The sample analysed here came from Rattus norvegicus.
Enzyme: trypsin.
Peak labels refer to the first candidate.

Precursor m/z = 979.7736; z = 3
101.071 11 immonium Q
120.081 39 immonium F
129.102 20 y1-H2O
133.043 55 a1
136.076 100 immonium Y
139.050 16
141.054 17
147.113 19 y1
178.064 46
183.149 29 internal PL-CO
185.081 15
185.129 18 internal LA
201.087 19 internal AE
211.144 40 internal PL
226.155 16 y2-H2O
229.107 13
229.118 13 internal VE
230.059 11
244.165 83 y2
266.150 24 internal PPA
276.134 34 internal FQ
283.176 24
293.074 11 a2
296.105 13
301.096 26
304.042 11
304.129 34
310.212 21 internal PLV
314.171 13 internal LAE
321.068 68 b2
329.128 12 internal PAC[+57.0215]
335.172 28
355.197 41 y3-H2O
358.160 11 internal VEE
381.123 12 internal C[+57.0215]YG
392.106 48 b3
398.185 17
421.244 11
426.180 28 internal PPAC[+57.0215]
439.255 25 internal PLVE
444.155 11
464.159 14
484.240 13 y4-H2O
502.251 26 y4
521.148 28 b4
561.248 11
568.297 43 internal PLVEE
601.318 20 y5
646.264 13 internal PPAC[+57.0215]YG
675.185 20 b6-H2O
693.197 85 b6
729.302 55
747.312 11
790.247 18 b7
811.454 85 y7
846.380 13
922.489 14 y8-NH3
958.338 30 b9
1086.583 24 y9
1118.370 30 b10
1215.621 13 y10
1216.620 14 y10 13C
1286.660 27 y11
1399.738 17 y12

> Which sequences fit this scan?
C[+57.0215]C[+57.0215]AEGDPPAC[+57.0215]YGTVLAEFQPLVEEPK, secure